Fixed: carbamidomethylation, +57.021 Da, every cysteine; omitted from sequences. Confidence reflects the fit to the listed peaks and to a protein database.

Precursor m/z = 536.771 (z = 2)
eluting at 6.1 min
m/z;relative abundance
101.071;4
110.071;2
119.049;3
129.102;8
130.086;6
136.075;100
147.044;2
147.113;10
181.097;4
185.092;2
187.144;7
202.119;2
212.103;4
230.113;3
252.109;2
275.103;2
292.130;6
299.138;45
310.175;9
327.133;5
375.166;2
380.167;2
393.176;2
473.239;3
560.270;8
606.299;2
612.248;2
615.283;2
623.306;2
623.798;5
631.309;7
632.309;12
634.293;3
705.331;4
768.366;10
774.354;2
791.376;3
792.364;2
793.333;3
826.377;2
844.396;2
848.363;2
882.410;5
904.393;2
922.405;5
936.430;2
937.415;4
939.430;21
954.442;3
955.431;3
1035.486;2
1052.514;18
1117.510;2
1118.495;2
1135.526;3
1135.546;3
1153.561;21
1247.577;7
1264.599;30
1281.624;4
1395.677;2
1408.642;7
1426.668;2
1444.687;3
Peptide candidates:
* NHQWVFNK 80%
Measured neutral mass: 1071.527 Da
Identified fragments: 101.07 is imm Q; 110.07 is imm H; 129.10 is y(1)-H2O; 130.09 is y(1)-NH3; 147.11 is y(1); 252.11 is b(2); 380.17 is b(3)

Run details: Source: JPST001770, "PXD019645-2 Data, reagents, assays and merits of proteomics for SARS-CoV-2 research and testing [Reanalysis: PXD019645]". enzyme=trypsin. MS/MS acquired on Orbitrap Fusion Lumos.